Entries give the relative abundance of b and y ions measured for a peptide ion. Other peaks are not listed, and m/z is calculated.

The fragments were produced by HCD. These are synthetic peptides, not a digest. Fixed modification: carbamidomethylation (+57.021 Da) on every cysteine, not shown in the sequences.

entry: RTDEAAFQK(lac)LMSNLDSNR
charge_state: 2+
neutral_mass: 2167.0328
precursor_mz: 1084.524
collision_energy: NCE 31
mz: [175.119, 258.156, 289.162, 373.183, 376.194, 491.221, 502.226, 560.275, 573.263, 604.305, 616.817, 644.300, 718.348, 762.877, 791.368, 798.396, 805.380, 833.914, 839.417, 898.436, 919.427, 936.420, 940.446, 997.468, 1049.504, 1119.543, 1232.627, 1249.620, 1363.667, 1377.679, 1450.699, 1524.748, 1564.742, 1595.785, 1666.822, 1677.827, 1792.853, 1795.864, 1879.885, 1993.928]
ab: [24, 6, 4, 53, 100, 4, 20, 2, 6, 2, 1, 7, 5, 1, 4, 1, 4, 1, 2, 1, 8, 5, 1, 1, 1, 3, 6, 5, 3, 4, 1, 2, 1, 1, 9, 1, 22, 11, 1, 1]
ann: ["y1", "b2", "y2", "b3", "y3", "y4", "b4", "b9 2+", "b5", "y5", "b10 2+", "b6", "y6", "y12 2+", "b7", "y13 2+", "y7", "y14 2+", "b14 2+", "y15 2+", "b8", "y8", "b16 2+", "b17 2+", "y9", "b9", "b10", "y10", "b11", "y11", "b12", "y12", "b13", "y13", "y14", "b14", "b15", "y15", "b16", "b17"]

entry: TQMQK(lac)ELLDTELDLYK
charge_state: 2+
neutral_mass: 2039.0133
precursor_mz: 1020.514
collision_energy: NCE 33
mz: [147.113, 230.114, 310.176, 361.154, 423.260, 489.213, 538.287, 651.371, 881.461, 996.488, 1109.573, 1351.699]
ab: [100, 88, 15, 14, 10, 12, 80, 7, 14, 15, 25, 22]
ann: ["y1", "b2", "y2", "b3", "y3", "b4", "y4", "y5", "y7", "y8", "y9", "y11"]

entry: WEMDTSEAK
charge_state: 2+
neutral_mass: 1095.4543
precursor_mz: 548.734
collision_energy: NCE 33
mz: [147.113, 218.150, 316.129, 347.193, 434.225, 535.272, 650.299, 781.340, 910.382]
ab: [35, 38, 31, 14, 20, 40, 34, 100, 65]
ann: ["y1", "y2", "b2", "y3", "y4", "y5", "y6", "y7", "y8"]

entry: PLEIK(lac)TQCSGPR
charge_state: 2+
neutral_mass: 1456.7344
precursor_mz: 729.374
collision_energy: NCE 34
mz: [175.119, 211.144, 272.172, 329.193, 340.187, 416.225, 453.271, 653.387]
ab: [31, 63, 9, 9, 100, 10, 19, 7]
ann: ["y1", "b2", "y2", "y3", "b3", "y4", "b4", "b5"]

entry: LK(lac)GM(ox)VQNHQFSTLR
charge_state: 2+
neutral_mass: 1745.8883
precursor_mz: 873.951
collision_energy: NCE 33
mz: [175.119, 314.207, 371.229, 476.283, 518.264, 615.323, 623.351, 717.351, 751.410, 817.409, 888.469, 1002.512, 1130.570, 1229.639, 1433.695]
ab: [55, 77, 39, 33, 27, 30, 54, 17, 66, 20, 72, 78, 100, 78, 53]
ann: ["y1", "b2", "b3", "y4", "b4", "y10 2+", "y5", "y12 2+", "y6", "y13 2+", "y7", "y8", "y9", "y10", "y12"]

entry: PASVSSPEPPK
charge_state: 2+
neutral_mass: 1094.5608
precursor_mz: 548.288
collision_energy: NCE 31
mz: [147.113, 169.097, 244.166, 256.129, 284.160, 341.218, 355.198, 371.193, 442.230, 464.243, 470.261, 529.262, 567.314, 654.346, 741.378, 755.357, 840.446, 927.478, 949.463, 998.515]
ab: [84, 73, 16, 53, 3, 100, 13, 6, 3, 3, 1, 6, 9, 15, 57, 13, 22, 94, 2, 48]
ann: ["y1", "b2", "y2", "b3", "y5 2+", "y3", "b4", "y7 2+", "b5", "y9 2+", "y4", "b6", "y5", "y6", "y7", "b8", "y8", "y9", "b10", "y10"]

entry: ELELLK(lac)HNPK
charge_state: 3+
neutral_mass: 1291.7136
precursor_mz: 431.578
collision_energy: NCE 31
mz: [147.113, 243.134, 244.166, 248.137, 348.195, 358.208, 372.177, 399.734, 404.737, 461.279, 468.263, 495.267, 525.801, 582.343, 695.383, 808.468, 921.552, 1050.594]
ab: [100, 35, 35, 8, 38, 27, 4, 2, 69, 49, 2, 36, 40, 8, 27, 18, 3, 1]
ann: ["y1", "b2", "y2", "y4 2+", "y5 2+", "y3", "b3", "b6 2+", "y6 2+", "y7 2+", "b7 2+", "y4", "y8 2+", "y9 2+", "y5", "y6", "y7", "y8"]

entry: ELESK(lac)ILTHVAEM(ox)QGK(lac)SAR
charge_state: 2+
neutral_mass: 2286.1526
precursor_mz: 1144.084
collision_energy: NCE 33
mz: [175.119, 243.134, 659.325, 718.384, 772.409, 1065.499, 1123.599, 1164.568, 1301.627, 1402.674, 1515.758]
ab: [100, 45, 62, 32, 35, 73, 35, 59, 71, 85, 49]
ann: ["y1", "b2", "b5", "y6", "b6", "y9", "b9", "y10", "y11", "y12", "y13"]

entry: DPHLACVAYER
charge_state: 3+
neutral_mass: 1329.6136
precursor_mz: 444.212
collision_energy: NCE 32
mz: [152.584, 175.119, 213.087, 234.116, 267.637, 269.635, 304.162, 319.169, 347.652, 350.146, 397.187, 399.184, 463.230, 467.225, 491.245, 534.267, 538.262, 559.774, 608.301, 637.330, 694.298, 793.366, 797.361, 864.403, 868.398, 1027.467]
ab: [1, 33, 1, 5, 2, 4, 23, 1, 15, 8, 2, 1, 8, 90, 1, 23, 100, 1, 1, 20, 35, 9, 1, 2, 1, 1]
ann: ["y2 2+", "y1", "b2", "y3 2+", "b5 2+", "y4 2+", "y2", "y5 2+", "b6 2+", "b3", "b7 2+", "y6 2+", "b4", "y3", "y8 2+", "b5", "y4", "y9 2+", "y10 2+", "y5", "b6", "b7", "y6", "b8", "y7", "b9"]

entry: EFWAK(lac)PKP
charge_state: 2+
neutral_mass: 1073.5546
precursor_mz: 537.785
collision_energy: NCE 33
mz: [116.071, 244.166, 277.118, 341.218, 399.729, 463.198, 534.235, 541.334, 612.372, 798.451, 945.519]
ab: [30, 20, 17, 100, 9, 7, 2, 65, 96, 83, 4]
ann: ["y1", "y2", "b2", "y3", "y6 2+", "b3", "b4", "y4", "y5", "y6", "y7"]

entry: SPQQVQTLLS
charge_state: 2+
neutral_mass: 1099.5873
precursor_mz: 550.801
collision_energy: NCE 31
mz: [106.050, 185.092, 219.134, 313.151, 433.266, 441.209, 540.278, 561.324, 660.393, 668.336, 769.384, 882.468, 995.552]
ab: [34, 14, 100, 13, 7, 56, 62, 1, 3, 59, 89, 35, 3]
ann: ["y1", "b2", "y2", "b3", "y4", "b4", "b5", "y5", "y6", "b6", "b7", "b8", "b9"]

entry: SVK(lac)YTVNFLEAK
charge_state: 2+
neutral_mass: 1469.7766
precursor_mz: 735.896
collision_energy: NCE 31
mz: [147.113, 218.150, 347.193, 387.224, 460.277, 607.345, 642.845, 651.335, 692.380, 721.388, 820.456, 921.504, 1011.515, 1084.567, 1284.683]
ab: [73, 43, 32, 94, 21, 28, 4, 14, 14, 52, 42, 100, 4, 60, 15]
ann: ["y1", "y2", "y3", "b3", "y4", "y5", "y10 2+", "b5", "y11 2+", "y6", "y7", "y8", "b8", "y9", "y10"]